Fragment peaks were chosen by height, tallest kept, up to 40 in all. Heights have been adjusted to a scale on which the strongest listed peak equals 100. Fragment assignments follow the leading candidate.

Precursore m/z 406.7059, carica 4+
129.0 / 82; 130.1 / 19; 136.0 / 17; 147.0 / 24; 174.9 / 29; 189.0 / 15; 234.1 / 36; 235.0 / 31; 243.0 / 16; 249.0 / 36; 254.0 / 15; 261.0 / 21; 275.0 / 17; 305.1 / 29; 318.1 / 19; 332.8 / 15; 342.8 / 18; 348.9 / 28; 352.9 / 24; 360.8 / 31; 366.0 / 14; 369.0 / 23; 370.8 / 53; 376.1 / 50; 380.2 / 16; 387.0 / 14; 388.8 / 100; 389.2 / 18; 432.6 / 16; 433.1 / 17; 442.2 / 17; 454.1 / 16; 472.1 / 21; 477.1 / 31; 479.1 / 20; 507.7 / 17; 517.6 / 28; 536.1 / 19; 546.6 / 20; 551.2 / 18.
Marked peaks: 147.0 is y1+ | 234.1 is y2+ | 305.1 is y3+ | 376.1 is y4+ | 477.1 is y5+ | 389.2 is b7++ | 517.6 is b9++ | 129.0 is y1-H2O+ | 380.2 is b7-H2O++
Candidates, best first:
* SM[+15.9949]RDAAEKEITAASK 0.99
Modifications: oxidation on M2
Elemental formula: C65H114N20O26S
Monoisotopic mass: 1622.7934 Da
Intensity explained: 30%
Protein match: DUF2059 domain-containing protein (H16_A0790, Q0KDI4)
Residues whose order the peaks leave open: S1-E7, K8-E9

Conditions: Taxonomy: Cupriavidus necator H16. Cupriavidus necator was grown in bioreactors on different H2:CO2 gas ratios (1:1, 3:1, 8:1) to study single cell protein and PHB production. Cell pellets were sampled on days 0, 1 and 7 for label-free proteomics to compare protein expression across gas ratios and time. Conditions of this sample: strain: H16 (ATCC 17699); material: cell pellet; medium: defined minimal medium DSM 55 modified. The peptides come from proteins digested with trypsin. Source instrument: Orbitrap Fusion Lumos. Fragment m/z values are accurate only to about 0.5.